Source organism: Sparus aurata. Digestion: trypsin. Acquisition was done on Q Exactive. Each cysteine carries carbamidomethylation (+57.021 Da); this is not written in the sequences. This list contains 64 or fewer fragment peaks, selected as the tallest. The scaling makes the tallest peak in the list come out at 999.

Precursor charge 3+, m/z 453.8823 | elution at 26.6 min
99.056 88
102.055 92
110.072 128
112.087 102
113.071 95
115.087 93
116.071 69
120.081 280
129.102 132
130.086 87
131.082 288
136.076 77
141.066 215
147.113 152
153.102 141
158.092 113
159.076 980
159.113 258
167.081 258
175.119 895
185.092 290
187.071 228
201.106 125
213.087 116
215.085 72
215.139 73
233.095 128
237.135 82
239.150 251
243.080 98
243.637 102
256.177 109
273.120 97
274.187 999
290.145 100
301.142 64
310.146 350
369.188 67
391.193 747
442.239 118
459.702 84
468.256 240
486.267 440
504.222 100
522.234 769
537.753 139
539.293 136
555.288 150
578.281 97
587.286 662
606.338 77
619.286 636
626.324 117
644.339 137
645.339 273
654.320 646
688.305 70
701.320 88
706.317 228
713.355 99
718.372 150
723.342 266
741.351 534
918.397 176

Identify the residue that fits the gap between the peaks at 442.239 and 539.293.
Gap: 97.054 | Match: proline (P) | Residue mass: 97.053

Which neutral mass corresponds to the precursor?
A neutral mass of 1358.625 Da follows from (m/z − 1.00728) × 3.

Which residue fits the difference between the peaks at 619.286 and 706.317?
The residue matching the gap of 87.031 is serine (S), residue mass 87.032.

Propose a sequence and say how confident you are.
DAVRPDSPMTDR (confident)

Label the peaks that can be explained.
112.09: imm R-NH3, 158.09: y1-NH3+, 159.08: a2+, 167.08: internal SP-H2O, 175.12: y1+, 185.09: internal SP, 187.07: b2+, 213.09: internal PD, 215.09: internal MT-H2O, 233.10: internal MT, 256.18: internal VR, 273.12: y2-NH3+, 290.15: y2+, 301.14: y5-H2O++, 310.15: y5++, 369.19: internal RPD, 391.19: y3+, 442.24: b4+, 459.70: y8++, 468.26: internal VRPD, 504.22: y4-H2O+, 522.23: y4+, 537.75: y9++, 539.29: b5+, 578.28: y10-H2O++, 587.29: y10++, 619.29: y5+, 626.32: a6+, 654.32: b6+, 688.31: y6-H2O+, 706.32: y6+, 713.36: a7+, 723.34: b7-H2O+, 741.35: b7+, 918.40: y8+

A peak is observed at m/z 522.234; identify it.
m/z 522.234 is labelled y4+, which refers to the last 4 residues (MTDR), charge 1+.

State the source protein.
Tetratricopeptide repeat protein 38 (TTC38, A0A671YTU2), residues 448 to 459.